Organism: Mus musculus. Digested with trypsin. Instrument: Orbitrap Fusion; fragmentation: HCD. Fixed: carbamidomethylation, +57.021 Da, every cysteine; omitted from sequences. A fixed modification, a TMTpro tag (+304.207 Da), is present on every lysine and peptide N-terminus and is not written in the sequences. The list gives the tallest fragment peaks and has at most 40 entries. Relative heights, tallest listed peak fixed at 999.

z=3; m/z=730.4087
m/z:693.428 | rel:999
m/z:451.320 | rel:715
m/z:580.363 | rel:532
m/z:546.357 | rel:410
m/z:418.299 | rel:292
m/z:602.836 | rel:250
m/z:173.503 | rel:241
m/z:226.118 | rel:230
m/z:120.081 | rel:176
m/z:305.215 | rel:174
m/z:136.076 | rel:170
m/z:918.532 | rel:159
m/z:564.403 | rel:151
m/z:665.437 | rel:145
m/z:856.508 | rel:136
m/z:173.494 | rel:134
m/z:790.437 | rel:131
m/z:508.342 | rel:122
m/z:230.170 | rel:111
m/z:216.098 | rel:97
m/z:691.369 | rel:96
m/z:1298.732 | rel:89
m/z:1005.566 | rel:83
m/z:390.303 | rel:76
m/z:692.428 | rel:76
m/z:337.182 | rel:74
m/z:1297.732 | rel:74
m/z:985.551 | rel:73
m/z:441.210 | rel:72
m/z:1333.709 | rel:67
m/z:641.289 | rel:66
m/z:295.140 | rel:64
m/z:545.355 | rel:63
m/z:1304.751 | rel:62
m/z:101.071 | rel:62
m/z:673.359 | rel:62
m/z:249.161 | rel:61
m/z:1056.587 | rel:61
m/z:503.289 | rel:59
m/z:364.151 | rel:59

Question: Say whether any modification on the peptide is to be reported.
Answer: Negative.

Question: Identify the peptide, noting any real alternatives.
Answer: LQFPQSQAEYIEK (prob. 99%)

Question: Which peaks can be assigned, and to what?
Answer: [(101.07, "imm(Q)"), (120.08, "imm(F)"), (136.08, "imm(Y)"), (216.10, "int(QS)"), (226.12, "int(PQ)"), (305.22, "cleaved tag"), (364.15, "int(AEY)"), (390.30, "a1"), (418.30, "b1"), (441.21, "int(PQSQ)"), (451.32, "y1"), (546.36, "b2"), (580.36, "y2"), (641.29, "int(PQSQAE)"), (665.44, "a3"), (691.37, "y9-H2O^2+"), (693.43, "b3"), (856.51, "y4"), (918.53, "b5"), (985.55, "y5"), (1005.57, "b6"), (1056.59, "y6"), (1333.71, "b9")]

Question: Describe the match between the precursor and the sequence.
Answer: m/z calculated: 730.4081. Resulting error: +0.8 ppm.

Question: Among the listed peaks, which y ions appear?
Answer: y1, y2, y4, y5 and y6.

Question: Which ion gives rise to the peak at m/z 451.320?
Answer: Peak at m/z 451.320, assigned y1: the last residue (K), charge 1+.